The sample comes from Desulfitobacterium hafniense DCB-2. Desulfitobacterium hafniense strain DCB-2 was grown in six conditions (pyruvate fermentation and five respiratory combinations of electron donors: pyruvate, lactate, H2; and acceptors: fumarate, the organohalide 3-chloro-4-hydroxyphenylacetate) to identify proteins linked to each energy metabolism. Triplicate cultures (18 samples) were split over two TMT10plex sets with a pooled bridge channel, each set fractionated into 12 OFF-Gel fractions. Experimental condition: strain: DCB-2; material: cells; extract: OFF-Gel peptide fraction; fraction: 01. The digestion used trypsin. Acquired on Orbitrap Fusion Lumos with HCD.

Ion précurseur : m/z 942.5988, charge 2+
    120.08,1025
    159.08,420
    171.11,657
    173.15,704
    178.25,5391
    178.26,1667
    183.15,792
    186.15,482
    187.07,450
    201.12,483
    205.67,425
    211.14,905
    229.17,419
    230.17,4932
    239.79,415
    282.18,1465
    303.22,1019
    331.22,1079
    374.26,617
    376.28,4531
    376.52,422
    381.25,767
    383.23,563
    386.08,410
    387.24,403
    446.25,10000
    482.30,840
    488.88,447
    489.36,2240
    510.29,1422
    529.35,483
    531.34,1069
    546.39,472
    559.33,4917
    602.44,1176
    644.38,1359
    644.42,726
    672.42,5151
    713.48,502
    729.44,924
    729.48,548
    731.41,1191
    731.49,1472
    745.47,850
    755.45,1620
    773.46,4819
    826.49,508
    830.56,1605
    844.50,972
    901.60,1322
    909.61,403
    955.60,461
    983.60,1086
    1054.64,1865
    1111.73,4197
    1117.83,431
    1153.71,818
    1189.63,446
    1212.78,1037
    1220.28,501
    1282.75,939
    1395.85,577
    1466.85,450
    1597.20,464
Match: (tmt)-TDLLTPLAVEILK(tmt) (99%)
Modifications: a TMT 6/10/11-plex tag on the N-terminus and a TMT 6/10/11-plex tag on K13
Monoisotopic mass: 1883.1749 Da
Mass error: +4.3 ppm
Bonds covered: 11 of 12
Organism: Desulfitobacterium hafniense
Marked peaks: b2 446.25; b4 672.42; cleaved tag 230.17; b3 559.33; b5 773.46; y1 376.28; y8 1111.73; y2 489.36; b8 1054.64; b5-H2O 755.45; y5 830.56; y4 731.49; PLA internal 282.18; PLAVE internal 510.29; y6 901.60; y3 602.44; b7 983.60; b1 331.22; a3 531.34; y9 1212.78; a1 303.22; b10 1282.75; PL internal 211.14; a5 745.47; b9 1153.71; PL-CO internal 183.15; PLAV internal 381.25; a4 644.42; AV internal 171.11; b11 1395.85; TPLA internal 383.23; y4-H2O 713.48; a7 955.60